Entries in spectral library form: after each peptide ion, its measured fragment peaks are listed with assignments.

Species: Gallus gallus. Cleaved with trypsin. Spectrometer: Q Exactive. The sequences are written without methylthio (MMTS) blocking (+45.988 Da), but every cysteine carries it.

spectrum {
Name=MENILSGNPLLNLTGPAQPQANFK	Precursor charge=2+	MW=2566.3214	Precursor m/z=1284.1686
101.071(3)[imm Q] 104.054(4)[imm M]
110.071(3) 120.081(4)[imm F]
130.084(3)[y1-NH3] 138.055(2)
147.113(5)[y1] 175.119(6)
183.150(3)[internal PL-CO] 185.563(2)
187.107(2) 200.138(8)[internal NI-CO]
211.144(6)[internal PL] 226.119(2)[internal QP]
228.134(6)[internal NI] 234.123(3)
244.093(2)[internal EN] 261.090(8)[b2]
272.125(2) 286.140(7)
294.221(8) 297.156(7)[internal PAQ]
341.218(5)[internal NIL] 349.174(3)
354.177(4)[internal QPQ] 357.177(5)[internal ENI]
372.189(3)[internal LSGN] 375.133(29)[b3]
385.208(5) 391.196(5)[y3-NH3]
411.199(5)[internal PQAN] 433.207(4)
438.271(6)[internal NPLL] 460.222(20)[a4]
470.230(6) 479.261(13)[y4]
488.218(20)[b4] 501.177(4)
551.355(5)[internal PLLNL] 601.301(7)[b5]
687.346(9)[y6-NH3] 704.373(100)[y6]
809.447(5) 815.396(11)
831.421(5) 842.366(8)[b8-NH3]
943.947(22) 1000.517(28)[y9]
1057.543(42)[y10] 1158.590(32)[y11]
1271.663(14)[y12] 1385.725(30)[y13]
1498.782(12) 1611.853(10)
1708.939(45)[y16] 1887.870(11)
}
Reliability: 99%

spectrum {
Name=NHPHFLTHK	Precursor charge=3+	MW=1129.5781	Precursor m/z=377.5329
104.053(6) 110.072(100)[imm H]
115.085(13) 120.081(76)[imm F]
126.092(15) 129.101(56)[y1-H2O]
130.085(22)[y1-NH3] 136.077(6)
141.093(4) 143.107(12)
147.113(21)[y1] 156.077(11)
159.079(6) 165.075(5)
166.062(15) 175.119(16)
179.093(5) 190.063(8)
195.094(4) 207.110(25)
212.594(9) 218.062(8)
221.106(10) 224.114(8)[a2]
229.619(17) 233.151(8)
235.102(65)[b4-NH3^2] 239.114(18)[internal TH]
243.614(4)[b4^2] 252.110(27)[b2]
266.160(12)[y2-H2O] 272.172(23)
275.203(5) 284.170(12)[y2]
329.182(6) 354.165(5)
360.121(9) 366.172(7)
367.209(7)[y3-H2O] 370.184(5)
382.714(8)[y6-H2O^2] 385.218(13)[y3]
387.198(7) 391.718(13)[y6^2]
409.231(7) 431.240(8)[y7-H2O^2]
440.245(12)[y7^2] 446.778(9)
452.170(7) 469.190(4)[b4-NH3]
480.288(7)[y4-H2O] 486.212(11)[b4]
497.304(5) 498.297(14)[y4]
514.285(4) 528.348(4)
540.818(7) 546.358(9)
578.309(5) 596.309(4)
615.300(4) 627.365(7)[y5-H2O]
645.374(13)[y5] 751.389(4)
}
Reliability: 99%